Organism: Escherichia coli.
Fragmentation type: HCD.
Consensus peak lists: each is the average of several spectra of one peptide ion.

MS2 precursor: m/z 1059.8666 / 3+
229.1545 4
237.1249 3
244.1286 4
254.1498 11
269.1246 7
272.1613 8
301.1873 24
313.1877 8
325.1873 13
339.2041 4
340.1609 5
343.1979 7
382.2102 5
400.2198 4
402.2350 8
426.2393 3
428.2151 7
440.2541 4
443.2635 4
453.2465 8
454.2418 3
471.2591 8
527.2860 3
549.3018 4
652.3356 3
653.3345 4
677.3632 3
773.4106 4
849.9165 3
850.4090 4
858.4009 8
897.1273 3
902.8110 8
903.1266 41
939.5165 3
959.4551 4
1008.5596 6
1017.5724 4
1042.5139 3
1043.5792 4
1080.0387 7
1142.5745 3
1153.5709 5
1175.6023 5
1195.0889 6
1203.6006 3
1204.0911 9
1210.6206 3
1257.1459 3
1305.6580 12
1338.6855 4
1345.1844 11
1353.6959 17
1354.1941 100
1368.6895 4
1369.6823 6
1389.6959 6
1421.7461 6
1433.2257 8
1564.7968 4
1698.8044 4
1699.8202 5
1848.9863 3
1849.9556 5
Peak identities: 301.1873 is y3 | 402.2350 is y4 | 549.3018 is y5 | 677.3632 is y6 | 1008.5596 is y9 | 1210.6206 is y11 | 1368.6895 is y13 | 1564.7968 is y15 | 1848.9863 is y17 | 1175.6023 is y22²⁺ | 1257.1459 is y23²⁺ | 1305.6580 is y24²⁺ | 1354.1941 is y25²⁺ | 1389.6959 is y26²⁺ | 1433.2257 is y27²⁺ | 313.1877 is b3 | 400.2198 is b4 | 471.2591 is b5 | 773.4106 is y7-NH3 | 1345.1844 is y25-H2O²⁺ | 382.2102 is b4-H2O | 453.2465 is b5-H2O | 454.2418 is b5-NH3 | 443.2635 is a5 | 325.1873 is internal QPV | 1369.6823 is y13 13C
Best match: LAQSAPPYGN[Deamidated]TIDRQPVSASDFALQFTPGK
Posterior probability: 99%
Mods: deamidation on N10
Cleavages seen: 15 of 29